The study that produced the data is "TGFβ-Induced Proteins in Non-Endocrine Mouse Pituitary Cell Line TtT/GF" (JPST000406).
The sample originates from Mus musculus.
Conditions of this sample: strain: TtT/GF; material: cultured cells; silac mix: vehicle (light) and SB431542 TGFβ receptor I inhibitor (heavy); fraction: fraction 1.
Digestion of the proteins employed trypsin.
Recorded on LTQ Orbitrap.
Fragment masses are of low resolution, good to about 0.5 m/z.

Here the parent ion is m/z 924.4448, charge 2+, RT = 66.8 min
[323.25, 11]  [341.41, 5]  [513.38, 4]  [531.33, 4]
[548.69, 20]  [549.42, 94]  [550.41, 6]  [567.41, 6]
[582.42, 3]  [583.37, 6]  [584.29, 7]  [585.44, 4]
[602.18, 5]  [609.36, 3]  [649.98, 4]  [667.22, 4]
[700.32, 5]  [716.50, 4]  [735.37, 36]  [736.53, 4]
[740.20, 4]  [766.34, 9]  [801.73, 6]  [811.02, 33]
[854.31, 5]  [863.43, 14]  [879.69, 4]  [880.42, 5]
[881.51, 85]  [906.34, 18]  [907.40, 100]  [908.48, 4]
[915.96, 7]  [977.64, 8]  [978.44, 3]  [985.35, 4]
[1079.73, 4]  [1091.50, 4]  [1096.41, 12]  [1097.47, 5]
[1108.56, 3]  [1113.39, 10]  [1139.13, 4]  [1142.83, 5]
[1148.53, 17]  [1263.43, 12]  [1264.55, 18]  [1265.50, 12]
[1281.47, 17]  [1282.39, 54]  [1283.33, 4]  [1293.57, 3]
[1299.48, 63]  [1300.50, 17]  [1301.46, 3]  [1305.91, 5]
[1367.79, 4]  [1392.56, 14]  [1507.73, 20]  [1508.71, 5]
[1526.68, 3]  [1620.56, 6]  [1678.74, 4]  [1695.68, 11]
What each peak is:
549.42  y5
735.37  y6 +W
863.43  y7 +Q
1091.50  y9 +NN
1148.53  y10 +G
1263.43  y11 +D
1392.56  y12 +E
1507.73  y13 +D
811.02  y14^2+ +I
700.32  b6
985.35  b9 +GNN
1113.39  b10 +Q
1299.48  b11 +W
1695.68  b15
531.33  y5-H2O
740.20  b7-NH3
854.31  b8-NH3
1096.41  b10-NH3
1281.47  b11-H2O
1678.74  b15-NH3
323.25  y3 or b3-H2O
550.41  y5 iso1
736.53  y6 iso1
1097.47  b10-NH3 iso1
1300.50  b11 iso1
Putative peptide: NLIDEDGNNQWPEGLK(+6.02), 0.99
Modifications: a heavy SILAC label on K16
Formula: C73[13C]6H120N22O29
Error: -2.3 ppm
Intensity explained: 48%
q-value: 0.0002
Precursor neutral mass: 1846.875 Da